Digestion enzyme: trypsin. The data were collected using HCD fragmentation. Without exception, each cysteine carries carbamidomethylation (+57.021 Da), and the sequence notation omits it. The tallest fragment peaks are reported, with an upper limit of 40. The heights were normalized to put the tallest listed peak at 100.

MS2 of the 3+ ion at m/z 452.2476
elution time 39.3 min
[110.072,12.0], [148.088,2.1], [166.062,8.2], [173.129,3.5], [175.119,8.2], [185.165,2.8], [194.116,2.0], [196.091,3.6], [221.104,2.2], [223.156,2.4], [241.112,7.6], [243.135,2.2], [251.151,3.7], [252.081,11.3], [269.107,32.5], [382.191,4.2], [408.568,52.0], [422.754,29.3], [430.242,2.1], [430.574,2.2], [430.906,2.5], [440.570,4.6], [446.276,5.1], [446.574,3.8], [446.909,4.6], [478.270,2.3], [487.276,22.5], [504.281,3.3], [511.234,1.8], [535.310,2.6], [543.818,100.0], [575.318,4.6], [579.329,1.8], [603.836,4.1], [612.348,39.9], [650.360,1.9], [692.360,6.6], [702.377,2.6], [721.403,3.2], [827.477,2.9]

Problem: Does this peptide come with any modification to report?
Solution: None.

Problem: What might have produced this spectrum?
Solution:
1) MHLELREGLTR: confident

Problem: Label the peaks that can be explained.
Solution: 110.072 (immonium H), 175.119 (y1), 223.156 (internal HL-CO), 241.112 (a2), 243.135 (internal LE), 251.151 (internal HL), 269.107 (b2), 382.191 (b3), 408.568 (y10+++), 422.754 (y7++), 446.276 (y4), 446.574 (p-NH3+++), 446.909 (p-NH3+++ isotope), 478.270 (y8-H2O++), 487.276 (y8++), 511.234 (b4), 535.310 (y9-NH3++), 543.818 (y9++), 575.318 (y5), 603.836 (y10-NH3++), 612.348 (y10++), 827.477 (y7-NH3)